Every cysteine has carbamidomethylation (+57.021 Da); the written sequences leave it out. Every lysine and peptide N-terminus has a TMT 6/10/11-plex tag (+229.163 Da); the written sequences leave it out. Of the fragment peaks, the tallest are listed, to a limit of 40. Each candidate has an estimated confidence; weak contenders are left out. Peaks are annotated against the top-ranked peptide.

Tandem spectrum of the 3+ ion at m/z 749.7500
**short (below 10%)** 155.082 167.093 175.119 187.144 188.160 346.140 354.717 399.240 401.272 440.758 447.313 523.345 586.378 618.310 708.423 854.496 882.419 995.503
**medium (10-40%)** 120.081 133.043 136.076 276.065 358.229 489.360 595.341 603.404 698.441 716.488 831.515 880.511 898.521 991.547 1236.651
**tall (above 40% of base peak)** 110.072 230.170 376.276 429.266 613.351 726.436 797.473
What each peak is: 376.28 is y1 +K, 489.36 is y2 +L, 603.40 is y3 +N, 716.49 is y4 +L, 831.52 is y5 +D, 991.55 is y6 +C, 1236.65 is y9 +GST, 358.23 is b1 +Q, 429.27 is b2 +A, 613.35 is b4 +PS, 726.44 is b5 +I, 797.47 is b6 +A, 898.52 is b7 +T, 586.38 is y3-NH3, 595.34 is b4-H2O, 708.42 is b5-H2O, 880.51 is b7-H2O, 401.27 is a2, 698.44 is a5, 276.07 is int. CD, 133.04 is immonium C(cam), 230.17 is cleaved tag
Ranking:
- QAPSIATIGSTCDLNLK: probable
Modified residues: only the fixed ones; Explained intensity: 77%; Protein match: Filamin-C (Flnc, Q8VHX6); Measured neutral mass: 2246.228 Da; Residues the ladder does not order: P3-S4, G9-T11

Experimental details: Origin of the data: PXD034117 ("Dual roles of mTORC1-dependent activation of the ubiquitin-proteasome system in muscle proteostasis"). Organism(s): Mus musculus. Digestion of the proteins employed trypsin. Acquisition instrument: Q Exactive HF.